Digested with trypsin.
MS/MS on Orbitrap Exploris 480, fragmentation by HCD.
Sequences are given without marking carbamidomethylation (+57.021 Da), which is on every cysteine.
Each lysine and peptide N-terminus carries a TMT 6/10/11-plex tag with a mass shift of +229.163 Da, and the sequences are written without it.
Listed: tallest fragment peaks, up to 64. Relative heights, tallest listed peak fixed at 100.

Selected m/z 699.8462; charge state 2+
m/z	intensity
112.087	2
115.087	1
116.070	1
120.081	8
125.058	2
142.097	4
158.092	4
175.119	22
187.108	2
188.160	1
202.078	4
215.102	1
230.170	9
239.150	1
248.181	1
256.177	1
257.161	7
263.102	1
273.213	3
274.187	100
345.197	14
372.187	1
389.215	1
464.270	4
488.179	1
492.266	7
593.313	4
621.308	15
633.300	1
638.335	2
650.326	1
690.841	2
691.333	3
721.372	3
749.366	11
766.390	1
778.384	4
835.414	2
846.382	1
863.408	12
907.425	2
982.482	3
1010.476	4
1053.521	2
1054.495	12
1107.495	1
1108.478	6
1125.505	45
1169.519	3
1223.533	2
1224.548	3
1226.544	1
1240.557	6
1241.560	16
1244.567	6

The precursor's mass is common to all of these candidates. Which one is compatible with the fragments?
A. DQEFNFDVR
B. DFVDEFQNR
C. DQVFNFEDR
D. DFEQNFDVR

Choose D, DFEQNFDVR. b and y ions matched to peaks: 10 for A, 7 for B, 3 for C and 14 for D.

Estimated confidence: 99%
Annotated peaks:
y1 175.12
y2 274.19
y3 389.22
y5 650.33
y6 778.38
y7 907.43
y8 1054.50
b1 345.20
b2 492.27
b3 621.31
b4 749.37
b5 863.41
b6 1010.48
b7 1125.51
y1-NH3 158.09
y2-H2O 256.18
y2-NH3 257.16
y3-NH3 372.19
y5-NH3 633.30
b5-NH3 846.38
b7-H2O 1107.50
b7-NH3 1108.48
a2 464.27
a3 593.31
a4 721.37
a5 835.41
a6 982.48
precursor-H2O++ 690.84
precursor-NH3++ 691.33
internal DV-CO 187.11
internal DV 215.10
internal FD 263.10
immonium R-NH3 112.09
immonium F 120.08
tag ion 230.17